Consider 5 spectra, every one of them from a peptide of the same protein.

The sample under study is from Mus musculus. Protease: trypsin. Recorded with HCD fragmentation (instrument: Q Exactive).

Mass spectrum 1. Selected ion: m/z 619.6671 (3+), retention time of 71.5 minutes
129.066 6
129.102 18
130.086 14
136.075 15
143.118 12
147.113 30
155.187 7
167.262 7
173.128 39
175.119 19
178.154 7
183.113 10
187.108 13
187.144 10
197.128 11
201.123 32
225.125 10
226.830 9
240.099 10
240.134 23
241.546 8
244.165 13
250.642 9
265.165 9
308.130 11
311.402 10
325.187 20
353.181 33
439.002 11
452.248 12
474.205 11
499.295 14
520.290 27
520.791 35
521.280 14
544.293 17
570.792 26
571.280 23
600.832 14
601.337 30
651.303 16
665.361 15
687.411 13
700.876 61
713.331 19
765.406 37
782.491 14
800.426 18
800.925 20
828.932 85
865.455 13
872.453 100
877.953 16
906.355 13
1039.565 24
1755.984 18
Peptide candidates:
1. LSGAQAELALQEESVRR	0.99
Annotation: 173.128 a2 | 175.119 y1 | 183.113 b2-H2O | 201.123 b2 | 240.134 b3-H2O | 544.293 y9++ | 600.832 y10++ | 665.361 y11++ | 700.876 y12++ | 800.426 y14++ | 800.925 y14++ 13C | 828.932 y15++ | 872.453 y16++

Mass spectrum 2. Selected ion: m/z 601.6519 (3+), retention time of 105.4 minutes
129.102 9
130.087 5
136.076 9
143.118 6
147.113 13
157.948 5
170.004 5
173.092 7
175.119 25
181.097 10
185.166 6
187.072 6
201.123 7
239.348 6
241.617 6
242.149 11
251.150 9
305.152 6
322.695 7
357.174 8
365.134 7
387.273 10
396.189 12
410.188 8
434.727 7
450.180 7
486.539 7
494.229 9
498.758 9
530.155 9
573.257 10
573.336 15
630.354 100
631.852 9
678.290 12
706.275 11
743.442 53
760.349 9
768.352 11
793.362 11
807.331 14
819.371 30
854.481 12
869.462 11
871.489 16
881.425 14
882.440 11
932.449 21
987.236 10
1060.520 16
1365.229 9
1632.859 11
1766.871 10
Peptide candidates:
1. M(ox)GTERDLLQLGGELVR	0.99
Annotation: 175.119 y1 | 187.072 GE internal | 242.149 LQ internal | 387.273 y3 | 410.188 b7++ | 573.336 y5 | 630.354 y6 | 678.290 a6 | 706.275 b6 | 743.442 y7 | 819.371 b7 | 854.481 y8-NH3 | 871.489 y8 | 932.449 b8 | 1060.520 b9

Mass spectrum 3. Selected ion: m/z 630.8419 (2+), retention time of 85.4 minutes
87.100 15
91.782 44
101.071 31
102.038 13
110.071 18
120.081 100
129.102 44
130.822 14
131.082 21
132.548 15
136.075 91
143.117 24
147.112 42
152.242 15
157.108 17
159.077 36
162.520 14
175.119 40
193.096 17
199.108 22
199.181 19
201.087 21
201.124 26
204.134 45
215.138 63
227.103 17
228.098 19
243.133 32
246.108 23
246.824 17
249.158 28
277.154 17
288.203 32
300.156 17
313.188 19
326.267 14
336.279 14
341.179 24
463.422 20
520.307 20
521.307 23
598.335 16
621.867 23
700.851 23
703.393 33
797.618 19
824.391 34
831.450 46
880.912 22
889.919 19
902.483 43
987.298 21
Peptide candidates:
1. SASLAQVNAMLR	0.99
Annotation: 101.071 immonium Q | 131.082 a2 | 157.108 y1-H2O | 159.077 b2 | 175.119 y1 | 228.098 b3-H2O | 246.108 b3 | 288.203 y2 | 313.188 LAQ internal | 341.179 b4-H2O | 703.393 y6 | 831.450 y7 | 902.483 y8

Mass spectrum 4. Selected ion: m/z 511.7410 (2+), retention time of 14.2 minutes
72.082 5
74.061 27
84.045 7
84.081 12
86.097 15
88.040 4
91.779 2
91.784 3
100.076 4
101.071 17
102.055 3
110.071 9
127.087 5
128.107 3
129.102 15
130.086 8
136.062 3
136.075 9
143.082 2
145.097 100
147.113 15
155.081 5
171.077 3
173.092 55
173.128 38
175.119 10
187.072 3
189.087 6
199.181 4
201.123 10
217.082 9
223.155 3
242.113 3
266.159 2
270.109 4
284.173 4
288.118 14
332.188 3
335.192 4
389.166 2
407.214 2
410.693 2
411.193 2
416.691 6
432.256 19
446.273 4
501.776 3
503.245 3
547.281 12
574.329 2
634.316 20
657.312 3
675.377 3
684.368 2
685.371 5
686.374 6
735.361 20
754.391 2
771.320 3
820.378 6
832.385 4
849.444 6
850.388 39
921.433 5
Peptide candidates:
1. TADTSDGSLR	0.99
Annotation: 74.061 a1 | 86.097 immonium L/I | 88.040 immonium D | 145.097 a2 | 155.081 b2-H2O | 171.077 TS-H2O internal | 173.092 b2 | 173.128 SL-CO internal | 175.119 y1 | 187.072 AD internal | 189.087 TS internal | 201.123 SL internal | 217.082 DT internal | 270.109 b3-H2O | 288.118 b3 | 389.166 b4 | 416.691 y8-H2O++ | 432.256 y4 | 547.281 y5 | 634.316 y6 | 735.361 y7 | 832.385 y8-H2O | 850.388 y8 | 921.433 y9

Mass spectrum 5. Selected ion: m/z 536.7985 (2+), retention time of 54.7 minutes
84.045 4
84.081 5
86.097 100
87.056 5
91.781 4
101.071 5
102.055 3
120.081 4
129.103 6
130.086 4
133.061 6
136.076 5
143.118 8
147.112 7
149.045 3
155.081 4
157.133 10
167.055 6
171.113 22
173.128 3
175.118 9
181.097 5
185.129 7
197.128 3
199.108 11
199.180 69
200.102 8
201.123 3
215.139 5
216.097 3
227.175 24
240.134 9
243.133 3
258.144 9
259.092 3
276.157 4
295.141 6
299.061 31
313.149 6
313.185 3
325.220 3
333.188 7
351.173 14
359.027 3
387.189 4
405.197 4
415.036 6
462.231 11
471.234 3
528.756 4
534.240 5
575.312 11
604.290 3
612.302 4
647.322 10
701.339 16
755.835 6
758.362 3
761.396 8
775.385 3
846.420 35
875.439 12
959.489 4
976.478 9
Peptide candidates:
1. LIAQLEEEK	0.99
Annotation: 84.045 immonium E-H2O | 84.081 immonium K-NH3 | 86.097 immonium L/I | 101.071 immonium Q | 102.055 immonium E | 129.103 y1-H2O | 130.086 y1-NH3 | 147.112 y1 | 157.133 IA-CO internal | 185.129 IA internal | 199.180 a2 | 200.102 AQ internal | 215.139 LE-CO internal | 227.175 b2 | 243.133 LE internal | 258.144 y2-H2O | 259.092 EE internal | 276.157 y2 | 313.185 IAQ internal | 387.189 y3-H2O | 405.197 y3 | 534.240 y4 | 647.322 y5 | 758.362 y6-NH3 | 775.385 y6 | 846.420 y7

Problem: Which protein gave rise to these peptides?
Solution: Rootletin (Crocc, Q8CJ40).